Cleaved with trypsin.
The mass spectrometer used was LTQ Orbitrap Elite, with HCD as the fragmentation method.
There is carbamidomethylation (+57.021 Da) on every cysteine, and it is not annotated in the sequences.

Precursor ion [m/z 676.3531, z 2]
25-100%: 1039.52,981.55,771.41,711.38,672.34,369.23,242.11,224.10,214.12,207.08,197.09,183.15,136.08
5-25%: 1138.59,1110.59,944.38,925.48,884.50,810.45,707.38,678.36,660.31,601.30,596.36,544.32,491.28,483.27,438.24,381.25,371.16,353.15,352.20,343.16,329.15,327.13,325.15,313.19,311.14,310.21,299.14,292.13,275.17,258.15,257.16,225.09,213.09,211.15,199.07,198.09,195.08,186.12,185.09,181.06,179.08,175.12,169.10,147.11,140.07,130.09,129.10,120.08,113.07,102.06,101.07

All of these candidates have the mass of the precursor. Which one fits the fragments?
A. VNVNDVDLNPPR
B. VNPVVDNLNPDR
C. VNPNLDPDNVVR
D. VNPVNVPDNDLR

VNVNDVDLNPPR, choice A.

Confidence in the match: 0.99
Explained peaks:
y(1) 175.12
y(3) 369.23
y(4) 483.27
y(5) 596.36
y(6) 711.38
y(7) 810.45
y(8) 925.48
y(9) 1039.52
y(10) 1138.59
b(2) 214.12
b(3) 313.19
y(3)-NH3 352.20
b(2)-NH3 197.09
a(2) 186.12
internal VND 329.15
internal DLN 343.16